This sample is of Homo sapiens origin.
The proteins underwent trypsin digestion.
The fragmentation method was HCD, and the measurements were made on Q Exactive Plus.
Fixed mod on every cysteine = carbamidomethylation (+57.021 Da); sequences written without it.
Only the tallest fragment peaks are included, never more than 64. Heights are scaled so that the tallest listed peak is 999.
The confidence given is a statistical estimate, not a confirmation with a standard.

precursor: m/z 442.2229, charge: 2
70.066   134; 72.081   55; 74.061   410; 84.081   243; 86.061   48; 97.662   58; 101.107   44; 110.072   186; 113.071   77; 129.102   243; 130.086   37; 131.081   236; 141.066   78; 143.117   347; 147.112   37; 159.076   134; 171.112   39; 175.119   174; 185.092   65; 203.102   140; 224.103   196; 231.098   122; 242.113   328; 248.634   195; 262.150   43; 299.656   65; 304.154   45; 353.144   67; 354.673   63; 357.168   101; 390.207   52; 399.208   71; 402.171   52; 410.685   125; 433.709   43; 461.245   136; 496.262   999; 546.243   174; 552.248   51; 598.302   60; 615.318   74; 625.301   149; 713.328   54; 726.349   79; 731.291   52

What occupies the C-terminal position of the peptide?
R, that is, arginine.

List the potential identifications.
AVDHATNR, probability 0.99

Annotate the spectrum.
imm. V (72.081), imm. T (74.061), imm. H (110.072), a_2+ (143.117), b_2+ (171.112), y_1+ (175.119), y_5++ (299.656), y_6++ (357.168), y_3+ (390.207), p-NH3++ (433.709), y_4+ (461.245), y_5+ (598.302), y_6+ (713.328)

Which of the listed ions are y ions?
y1, y3, y4, y5 and y6.

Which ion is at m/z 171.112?
The peak at m/z 171.112 comes from b_2+, that is, the first 2 residues (AV), charge 1+.

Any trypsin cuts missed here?
No site was missed.

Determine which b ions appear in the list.
b2.